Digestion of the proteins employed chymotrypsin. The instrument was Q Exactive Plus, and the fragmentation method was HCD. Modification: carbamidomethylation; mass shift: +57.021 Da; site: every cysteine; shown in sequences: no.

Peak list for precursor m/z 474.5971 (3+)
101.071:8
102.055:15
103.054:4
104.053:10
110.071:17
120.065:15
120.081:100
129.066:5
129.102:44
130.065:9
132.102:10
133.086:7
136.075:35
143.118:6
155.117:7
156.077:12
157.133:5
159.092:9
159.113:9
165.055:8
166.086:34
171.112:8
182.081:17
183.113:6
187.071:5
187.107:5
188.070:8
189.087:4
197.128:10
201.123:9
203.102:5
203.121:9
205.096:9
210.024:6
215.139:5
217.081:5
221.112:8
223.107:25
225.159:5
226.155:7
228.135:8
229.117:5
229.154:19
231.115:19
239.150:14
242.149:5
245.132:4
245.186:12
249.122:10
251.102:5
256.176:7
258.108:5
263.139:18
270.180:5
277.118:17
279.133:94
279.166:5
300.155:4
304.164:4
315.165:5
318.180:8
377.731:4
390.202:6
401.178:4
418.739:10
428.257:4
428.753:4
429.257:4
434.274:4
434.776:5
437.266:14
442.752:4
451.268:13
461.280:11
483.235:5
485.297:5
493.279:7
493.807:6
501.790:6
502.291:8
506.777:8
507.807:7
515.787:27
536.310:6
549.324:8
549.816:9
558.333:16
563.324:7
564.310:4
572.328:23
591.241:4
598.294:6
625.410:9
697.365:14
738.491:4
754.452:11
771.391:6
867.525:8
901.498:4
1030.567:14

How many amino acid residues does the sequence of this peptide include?
11 residues.

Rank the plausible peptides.
VRKLQEFELPY (prob. 0.99)

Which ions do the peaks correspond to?
182.081 y1, 279.133 y2, 256.176 b2, 625.410 b5, 754.452 b6, 377.731 b6 2+, 451.268 b7 2+, 1030.567 b8, 515.787 b8 2+, 572.328 b9 2+, 239.150 b2-NH3, 120.081 b2-NH3 2+, 442.752 b7-NH3 2+, 506.777 b8-H2O 2+, 563.324 b9-H2O 2+, 390.202 FEL internal, 101.071 Q immonium, 102.055 E immonium, 136.075 Y immonium